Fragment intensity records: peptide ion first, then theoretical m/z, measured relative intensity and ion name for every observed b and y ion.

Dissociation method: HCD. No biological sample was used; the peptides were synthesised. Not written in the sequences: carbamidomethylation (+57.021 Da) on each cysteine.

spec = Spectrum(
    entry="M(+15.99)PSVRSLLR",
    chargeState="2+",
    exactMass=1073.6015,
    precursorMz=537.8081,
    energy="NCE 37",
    mz=np.array([175.119,245.095,288.203,322.714,332.127,372.248,401.287,415.764,450.752,464.290,488.319,674.329,787.413,900.497,927.573]),
    rel_int=np.array([999,60,90,20,10,60,40,60,20,400,300,20,50,110,20]),
    ion=["y1","b2","y2","y5^2+","b3","y6^2+","y3","y7^2+","b8^2+","y8^2+","y4","b6","b7","b8","y8"]
)

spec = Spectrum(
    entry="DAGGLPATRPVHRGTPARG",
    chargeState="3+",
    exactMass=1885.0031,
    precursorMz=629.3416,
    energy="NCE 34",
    mz=np.array([187.071,244.093,301.114,357.704,400.230,414.198,501.278,524.294,558.299,664.863,688.387,693.373,736.913,839.437,850.477,851.459]),
    rel_int=np.array([298,158,999,35,53,123,18,193,158,70,18,35,438,18,53,35]),
    ion=["b2","b3","b4","y7^2+","y4","b5","y5","y10^2+","y6","b13^2+","y13^2+","b14^2+","y14^2+","b9","y17^2+","y8"]
)

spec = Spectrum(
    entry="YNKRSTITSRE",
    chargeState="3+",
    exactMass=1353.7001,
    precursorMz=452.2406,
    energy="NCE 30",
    mz=np.array([136.074,246.624,278.114,281.658,375.698,391.194,432.240,475.257,492.241,539.304,596.326,605.325,706.373,750.389,793.405]),
    rel_int=np.array([952,24,47,24,35,94,35,106,505,588,999,106,24,24,35]),
    ion=["imm Y","y4^2+","b2","b4^2+","b6^2+","y3","b7^2+","y8^2+","y4","y9^2+","y10^2+","y5","y6","b6","y7"]
)

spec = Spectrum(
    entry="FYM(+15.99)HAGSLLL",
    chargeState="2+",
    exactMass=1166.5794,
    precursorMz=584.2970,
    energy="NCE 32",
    mz=np.array([132.102,245.186,405.666,458.174,595.233,666.270,723.292,810.324,923.408,1036.492]),
    rel_int=np.array([749,609,100,60,130,360,200,659,999,270]),
    ion=["y1","y2","b7^2+","b3","b4","b5","b6","b7","b8","b9"]
)

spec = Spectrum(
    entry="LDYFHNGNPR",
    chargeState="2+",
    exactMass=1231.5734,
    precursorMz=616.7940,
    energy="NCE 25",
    mz=np.array([175.119,229.118,272.172,347.673,386.215,392.182,421.207,443.236,502.738,539.250,557.279,560.252,676.309,694.338,790.352,841.406,847.373,961.416,1004.470,1119.497]),
    rel_int=np.array([20,90,110,250,20,250,270,170,999,20,410,340,170,529,90,220,10,90,130,30]),
    ion=["y1","b2","y2","y6^2+","y3","b3","y7^2+","y4","y8^2+","b4","y5","y9^2+","b5","y6","b6","y7","b7","b8","y8","y9"]
)

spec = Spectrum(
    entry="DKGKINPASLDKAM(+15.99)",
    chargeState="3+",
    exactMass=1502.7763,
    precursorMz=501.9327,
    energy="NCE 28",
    mz=np.array([166.053,237.090,244.129,297.152,328.690,340.668,365.185,377.216,412.735,424.713,429.246,456.251,480.212,481.734,512.793,542.330,570.306,593.296,630.834,634.354,656.373,669.872,680.328,751.365,824.462,848.418,911.495]),
    rel_int=np.array([75,50,137,25,25,25,62,137,587,325,25,112,262,25,25,37,25,212,387,12,150,37,999,100,25,87,12]),
    ion=["y1","y2","b2","y5^2+","b6^2+","y6^2+","y3","b7^2+","b8^2+","y8^2+","b4","b9^2+","y4","y9^2+","b10^2+","b5","b11^2+","y5","y12^2+","b12^2+","b6","b13^2+","y6","y7","b8","y8","b9"]
)

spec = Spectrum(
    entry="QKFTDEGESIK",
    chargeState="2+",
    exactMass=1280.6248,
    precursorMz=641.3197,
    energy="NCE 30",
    mz=np.array([147.113,257.161,260.197,347.229,404.229,533.293,577.290,662.336,777.362,878.410,1025.479,1153.573]),
    rel_int=np.array([210,40,60,130,110,170,140,300,290,549,999,50]),
    ion=["y1","b2","y2","y3","b3","y5","y10^2+","y6","y7","y8","y9","y10"]
)

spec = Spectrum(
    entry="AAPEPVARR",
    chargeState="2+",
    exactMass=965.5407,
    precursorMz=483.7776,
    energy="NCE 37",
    mz=np.array([143.081,175.119,299.693,364.214,402.257,412.741,448.259,598.378,727.421,824.474]),
    rel_int=np.array([80,470,999,40,50,759,200,440,70,80]),
    ion=["b2","y1","y5^2+","y6^2+","y3","y7^2+","y8^2+","y5","y6","y7"]
)

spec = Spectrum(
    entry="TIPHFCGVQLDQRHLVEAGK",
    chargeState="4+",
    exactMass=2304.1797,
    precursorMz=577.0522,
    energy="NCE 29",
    mz=np.array([147.113,204.134,215.139,275.171,346.533,404.214,465.256,498.279,503.282,519.296,520.753,570.630,576.810,596.319,616.366,619.653,633.352,665.339,697.381,697.690,720.365,735.385,746.915,753.425,775.426,813.371,845.418,855.441,912.440,928.975,997.505]),
    rel_int=np.array([79,45,159,79,23,45,23,11,45,227,34,34,295,11,11,57,148,272,170,999,11,23,23,11,182,34,23,79,23,284,23]),
    ion=["y1","y2","b2","y3","y9^3+","y4","y12^3+","y13^3+","y5","y9^2+","b9^2+","y15^3+","y10^2+","b5","y6","y16^3+","y11^2+","y17^3+","y12^2+","y18^3+","b19^3+","y19^3+","y13^2+","y7","y14^2+","b7","b14^2+","y15^2+","b8","y16^2+","y17^2+"]
)

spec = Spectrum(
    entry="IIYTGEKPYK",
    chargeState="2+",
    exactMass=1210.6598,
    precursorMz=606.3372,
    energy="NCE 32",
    mz=np.array([147.113,227.175,310.176,361.198,390.239,407.229,411.721,491.286,493.253,535.324,549.795,664.366,721.388,822.436,985.499,1098.583]),
    rel_int=np.array([50,430,30,10,40,240,50,10,270,120,80,20,280,420,999,80]),
    ion=["y1","b2","y2","y6^2+","b3","y3","y7^2+","b4","y8^2+","y4","y9^2+","y5","y6","y7","y8","y9"]
)

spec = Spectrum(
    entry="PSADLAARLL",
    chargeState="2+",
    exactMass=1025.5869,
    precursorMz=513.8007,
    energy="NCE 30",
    mz=np.array([132.102,185.092,245.186,256.129,371.156,421.758,448.253,472.324,484.240,543.361,555.277,656.445,771.472,842.509,929.541]),
    rel_int=np.array([290,480,70,140,430,20,130,280,90,609,50,470,430,739,999]),
    ion=["y1","b2","y2","b3","b4","y8^2+","b9^2+","y4","b5","y5","b6","y6","y7","y8","y9"]
)

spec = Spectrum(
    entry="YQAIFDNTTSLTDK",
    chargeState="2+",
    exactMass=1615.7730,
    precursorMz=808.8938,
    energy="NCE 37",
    mz=np.array([147.113,262.140,292.129,363.166,476.271,563.304,664.351,765.399,879.442,994.469,1141.537,1254.621,1325.658]),
    rel_int=np.array([70,100,999,509,110,180,110,60,80,90,170,50,80]),
    ion=["y1","y2","b2","b3","y4","y5","y6","y7","y8","y9","y10","y11","y12"]
)

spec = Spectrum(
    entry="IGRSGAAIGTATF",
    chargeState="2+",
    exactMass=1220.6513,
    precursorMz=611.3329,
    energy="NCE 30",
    mz=np.array([166.086,267.134,338.171,392.227,442.751,528.793,613.342,726.426,783.447,884.495,955.532,1056.580]),
    rel_int=np.array([380,999,120,80,210,190,390,769,420,410,909,110]),
    ion=["y1","y2","y3","b9^2+","b10^2+","b12^2+","b7","b8","b9","b10","b11","b12"]
)